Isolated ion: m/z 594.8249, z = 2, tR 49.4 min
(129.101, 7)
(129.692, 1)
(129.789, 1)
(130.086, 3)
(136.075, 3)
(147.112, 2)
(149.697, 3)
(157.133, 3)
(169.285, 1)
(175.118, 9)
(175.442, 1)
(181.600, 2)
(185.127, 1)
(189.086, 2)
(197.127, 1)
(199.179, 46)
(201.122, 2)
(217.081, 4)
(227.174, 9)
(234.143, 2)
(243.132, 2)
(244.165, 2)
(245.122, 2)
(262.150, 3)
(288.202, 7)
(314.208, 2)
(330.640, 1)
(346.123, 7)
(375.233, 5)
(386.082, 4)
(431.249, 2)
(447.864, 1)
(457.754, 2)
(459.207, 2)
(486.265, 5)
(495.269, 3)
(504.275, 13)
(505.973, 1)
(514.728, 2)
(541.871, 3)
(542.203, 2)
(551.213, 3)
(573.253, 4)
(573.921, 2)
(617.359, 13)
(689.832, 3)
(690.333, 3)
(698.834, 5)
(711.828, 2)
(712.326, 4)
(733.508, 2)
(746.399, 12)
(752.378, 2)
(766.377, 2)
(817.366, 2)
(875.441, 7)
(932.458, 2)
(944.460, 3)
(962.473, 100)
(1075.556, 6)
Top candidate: LISEEIELSR - very strong
PTMs: none
Molecular formula: C51H89N13O19
Mass error: -3.8 ppm
Precursor neutral mass: 1187.635 Da
Order taken from the database: none
Peak identities:
(129.101, 7) "?"
(129.692, 1) "?"
(129.789, 1) "?"
(130.086, 3) "?"
(136.075, 3) "?"
(147.112, 2) "?"
(149.697, 3) "?"
(157.133, 3) "?"
(169.285, 1) "?"
(175.118, 9) "y1"
(175.442, 1) "?"
(181.600, 2) "?"
(185.127, 1) "?"
(189.086, 2) "internal SE-CO"
(197.127, 1) "?"
(199.179, 46) "a2"
(201.122, 2) "internal IS"
(217.081, 4) "internal SE"
(227.174, 9) "b2"
(234.143, 2) "?"
(243.132, 2) "internal EI"
(244.165, 2) "?"
(245.122, 2) "y2-NH3"
(262.150, 3) "y2"
(288.202, 7) "?"
(314.208, 2) "b3"
(330.640, 1) "?"
(346.123, 7) "internal SEE"
(375.233, 5) "y3"
(386.082, 4) "?"
(431.249, 2) "?"
(447.864, 1) "?"
(457.754, 2) "?"
(459.207, 2) "internal ISEE"
(486.265, 5) "y4-H2O"
(495.269, 3) "?"
(504.275, 13) "y4"
(505.973, 1) "?"
(514.728, 2) "?"
(541.871, 3) "?"
(542.203, 2) "?"
(551.213, 3) "?"
(573.253, 4) "?"
(573.921, 2) "?"
(617.359, 13) "y5"
(689.832, 3) "?"
(690.333, 3) "?"
(698.834, 5) "?"
(711.828, 2) "?"
(712.326, 4) "?"
(733.508, 2) "?"
(746.399, 12) "y6"
(752.378, 2) "?"
(766.377, 2) "?"
(817.366, 2) "?"
(875.441, 7) "y7"
(932.458, 2) "?"
(944.460, 3) "y8-H2O"
(962.473, 100) "y8"
(1075.556, 6) "y9"

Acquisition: Digestion was done with trypsin. Run on Orbitrap Fusion Lumos, fragmented with HCD.